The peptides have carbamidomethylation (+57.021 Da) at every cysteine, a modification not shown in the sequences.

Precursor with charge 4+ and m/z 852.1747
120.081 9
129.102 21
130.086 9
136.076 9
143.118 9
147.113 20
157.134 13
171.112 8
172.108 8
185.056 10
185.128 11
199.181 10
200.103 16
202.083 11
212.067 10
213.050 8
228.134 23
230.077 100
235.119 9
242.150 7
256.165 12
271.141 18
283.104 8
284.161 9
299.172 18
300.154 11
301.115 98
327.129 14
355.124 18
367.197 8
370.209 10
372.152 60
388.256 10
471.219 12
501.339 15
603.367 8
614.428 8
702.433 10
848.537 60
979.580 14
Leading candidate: DNAAVQAALADLEAACKDENENLMPHILAAVK (prob. 0.90)
Modifications: only the fixed ones
Formula: C144H237N41O50S2
Error: -0.2 ppm
Share of listed intensity explained: 88%
Bonds covered: 10 of 31
Peaks accounted for: y1 = 147.113 | y4 = 388.256 | y5 = 501.339 | y6 = 614.428 | y8 = 848.537 | y9 = 979.580 | b2 = 230.077 | b3 = 301.115 | b4 = 372.152 | b5 = 471.219 | y1-H2O = 129.102 | y1-NH3 = 130.086 | b2-H2O = 212.067 | b2-NH3 = 213.050 | b3-H2O = 283.104 | b4-NH3 = 355.124 | a2 = 202.083 | int(AV-CO) = 143.118 | int(AL-CO) = 157.134 | int(AV) = 171.112 | int(QA-CO) = 172.108 | int(AL) = 185.128 | int(QA) = 200.103 | int(VQ) = 228.134 | int(PH) = 235.119 | int(AAV) = 242.150 | int(AAL) = 256.165 | int(QAA) = 271.141 | int(AVQ) = 299.172 | int(LAD) = 300.154 | int(AAVQ) = 370.209

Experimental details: The sample was digested using trypsin. MS/MS on Q Exactive HF, fragmentation by HCD.